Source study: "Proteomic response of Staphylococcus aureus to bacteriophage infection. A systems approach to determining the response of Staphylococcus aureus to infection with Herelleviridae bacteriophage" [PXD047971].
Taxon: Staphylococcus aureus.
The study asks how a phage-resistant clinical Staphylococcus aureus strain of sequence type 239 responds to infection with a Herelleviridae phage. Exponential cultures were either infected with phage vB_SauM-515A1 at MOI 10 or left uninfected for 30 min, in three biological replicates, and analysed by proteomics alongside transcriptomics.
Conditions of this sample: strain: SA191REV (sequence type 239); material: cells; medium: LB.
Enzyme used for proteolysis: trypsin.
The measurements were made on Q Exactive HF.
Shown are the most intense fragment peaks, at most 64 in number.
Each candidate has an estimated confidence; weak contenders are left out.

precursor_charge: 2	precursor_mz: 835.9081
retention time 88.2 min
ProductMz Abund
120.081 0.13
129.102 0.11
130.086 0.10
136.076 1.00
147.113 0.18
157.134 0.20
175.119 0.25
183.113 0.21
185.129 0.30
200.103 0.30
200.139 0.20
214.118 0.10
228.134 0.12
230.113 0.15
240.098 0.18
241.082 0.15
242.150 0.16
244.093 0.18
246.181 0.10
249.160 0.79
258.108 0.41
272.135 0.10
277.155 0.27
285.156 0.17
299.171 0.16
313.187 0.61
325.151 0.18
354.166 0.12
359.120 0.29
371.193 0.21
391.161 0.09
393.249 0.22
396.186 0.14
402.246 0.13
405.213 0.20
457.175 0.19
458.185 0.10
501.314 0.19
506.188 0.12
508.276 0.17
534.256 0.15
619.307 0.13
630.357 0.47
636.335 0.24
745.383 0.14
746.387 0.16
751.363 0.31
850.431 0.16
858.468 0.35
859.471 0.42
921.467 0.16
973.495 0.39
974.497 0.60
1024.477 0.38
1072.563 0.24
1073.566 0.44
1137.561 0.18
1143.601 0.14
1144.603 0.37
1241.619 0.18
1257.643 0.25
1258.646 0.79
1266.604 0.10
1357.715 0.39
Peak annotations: 120.081 (imm F); 129.102 (y1-H2O); 130.086 (y1-NH3); 136.076 (imm Y); 147.113 (y1); 246.181 (y2); 249.160 (a2); 277.155 (b2); 359.120 (internal DQD); 371.193 (internal LQE); 391.161 (internal QDF); 393.249 (y3); 405.213 (b3); 458.185 (internal VDQD); 506.188 (internal DQDF); 508.276 (y4); 534.256 (b4); 619.307 (y5-NH3); 636.335 (y5); 751.363 (y6); 850.431 (y7); 921.467 (y8); 1024.477 (y9); 1137.561 (y10); 1266.604 (y11)
Peptide matches:
1. YLQEICAVDQDFVK - 99%
Monoisotopic mass: 1669.8022 Da
Precursor mass error: -0.3 ppm
Intensity explained: 37%
Backbone bonds with an ion: 12 of 13
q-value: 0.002
Measured neutral mass: 1669.802 Da
Order taken from the database: Y1-L2